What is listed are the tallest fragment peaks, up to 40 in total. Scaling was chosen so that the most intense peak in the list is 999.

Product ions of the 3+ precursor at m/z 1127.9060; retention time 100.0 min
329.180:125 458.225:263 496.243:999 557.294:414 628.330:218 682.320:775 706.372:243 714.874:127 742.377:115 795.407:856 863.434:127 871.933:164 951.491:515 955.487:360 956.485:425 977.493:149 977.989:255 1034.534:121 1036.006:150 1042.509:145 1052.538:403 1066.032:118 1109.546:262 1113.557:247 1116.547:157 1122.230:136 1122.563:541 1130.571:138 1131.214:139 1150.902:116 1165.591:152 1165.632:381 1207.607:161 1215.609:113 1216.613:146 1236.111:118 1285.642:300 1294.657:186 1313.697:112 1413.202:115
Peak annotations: {"329.18": "b3", "458.23": "b4", "496.24": "y4", "557.29": "b5", "628.33": "b6", "682.32": "y5", "742.38": "b7", "795.41": "y6", "951.49": "y8", "955.49": "b9", "956.49": "b9 isotope", "977.49": "y17(2+)", "977.99": "y17(2+) isotope", "1034.53": "y9-H2O", "1042.51": "b10", "1052.54": "y9", "1113.56": "b11", "1122.23": "p-NH3(3+)", "1165.63": "y10", "1413.20": "y26(2+)"}
First choice: NTLEVANNVSATTIEQGVNNFLTGVLWGYEK
Confidence in the match: confident, 99%
Alternatives: nothing close
Monoisotopic mass: 3380.6888 Da; Precursor mass error: +2.2 ppm; Backbone bonds with an ion: 15 of 30; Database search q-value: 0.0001; Precursor neutral mass: 3380.696 Da; Order not fixed by the main ion series: N1-L3, N8-V9, T12-I14, E15-F21, G24-V25, G28-K31

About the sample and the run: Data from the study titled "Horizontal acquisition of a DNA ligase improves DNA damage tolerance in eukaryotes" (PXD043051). Sample organism: Adineta vaga. The protease here was trypsin. The peptides were measured on timsTOF Pro.